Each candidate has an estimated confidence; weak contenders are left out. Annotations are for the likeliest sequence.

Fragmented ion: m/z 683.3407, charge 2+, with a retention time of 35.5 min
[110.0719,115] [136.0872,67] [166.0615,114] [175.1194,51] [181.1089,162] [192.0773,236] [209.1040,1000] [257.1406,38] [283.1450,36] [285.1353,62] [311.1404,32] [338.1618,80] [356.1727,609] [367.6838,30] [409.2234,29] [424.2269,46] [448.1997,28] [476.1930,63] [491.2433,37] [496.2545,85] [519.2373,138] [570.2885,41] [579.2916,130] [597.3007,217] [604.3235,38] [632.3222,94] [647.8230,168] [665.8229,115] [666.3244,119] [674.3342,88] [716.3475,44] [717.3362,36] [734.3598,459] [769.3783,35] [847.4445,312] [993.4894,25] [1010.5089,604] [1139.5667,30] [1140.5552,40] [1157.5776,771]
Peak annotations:
175.12  y1
409.22  y3
496.25  y4
597.30  y5
734.36  y6
367.68  y6++
847.44  y7
424.23  y7++
1010.51  y8
1157.58  y9
579.29  y9++
647.82  y10++
209.10  b2
356.17  b3
519.24  b4
632.32  b5
769.38  b6
716.35  y6-H2O
717.34  y6-NH3
993.49  y8-NH3
1139.57  y9-H2O
1140.56  y9-NH3
570.29  y9-H2O++
338.16  b3-H2O
181.11  a2
491.24  a4
604.32  a5
674.33  precursor-H2O++
257.14  internal HF-CO
283.15  internal FY-CO
285.14  internal HF
311.14  internal FY
448.20  internal HFY
110.07  H immonium
Candidate sequences:
1. AHFYLHTSFSR | 99%
Molecular formula: C64H88N18O16
Monoisotopic mass: 1364.6626 Da
Source protein: Carbohydrate sulfotransferase 12 (CHST12, Q9NRB3)
Residues the ladder does not order: F9-S10

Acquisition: The sample was prepared from Homo sapiens. MS/MS fragmentation: HCD.